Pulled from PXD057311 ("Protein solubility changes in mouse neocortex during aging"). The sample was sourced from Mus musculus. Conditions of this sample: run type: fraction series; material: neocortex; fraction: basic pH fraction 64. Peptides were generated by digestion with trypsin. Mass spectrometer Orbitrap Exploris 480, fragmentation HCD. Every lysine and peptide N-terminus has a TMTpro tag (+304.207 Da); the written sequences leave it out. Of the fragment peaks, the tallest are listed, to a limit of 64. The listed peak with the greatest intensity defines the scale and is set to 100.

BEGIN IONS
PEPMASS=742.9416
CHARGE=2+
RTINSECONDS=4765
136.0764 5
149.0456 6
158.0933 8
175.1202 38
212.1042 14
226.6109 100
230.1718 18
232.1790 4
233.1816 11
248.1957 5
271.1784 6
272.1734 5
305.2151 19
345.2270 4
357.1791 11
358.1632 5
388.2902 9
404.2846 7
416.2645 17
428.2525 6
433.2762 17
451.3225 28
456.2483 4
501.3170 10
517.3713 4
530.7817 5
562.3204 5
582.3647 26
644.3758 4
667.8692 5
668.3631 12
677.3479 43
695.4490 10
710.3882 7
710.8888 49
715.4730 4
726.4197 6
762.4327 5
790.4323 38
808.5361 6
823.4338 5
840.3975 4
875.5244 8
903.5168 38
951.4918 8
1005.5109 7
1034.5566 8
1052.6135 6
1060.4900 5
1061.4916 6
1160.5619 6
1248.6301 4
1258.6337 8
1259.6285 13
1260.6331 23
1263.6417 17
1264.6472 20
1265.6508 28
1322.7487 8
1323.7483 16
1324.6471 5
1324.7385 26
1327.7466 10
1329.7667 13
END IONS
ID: QEDLIMK (confidence 99%)
PTMs: only the fixed ones
Formula: C53[13C]14H115N11[15N]4O19S
Calculated monoisotopic mass: 1483.8565 Da
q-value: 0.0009
Species: Mus musculus
Stretches of unproven order: none
Peak assignments:
mz,ion
451.3225,y1
582.3647,y2
695.4490,y3
808.5361,y4
1052.6135,y6
433.2762,b1
562.3204,b2
677.3479,b3
790.4323,b4
903.5168,b5
1034.5566,b6
762.4327,a4
875.5244,a5
358.1632,internal EDL
305.2151,whole tag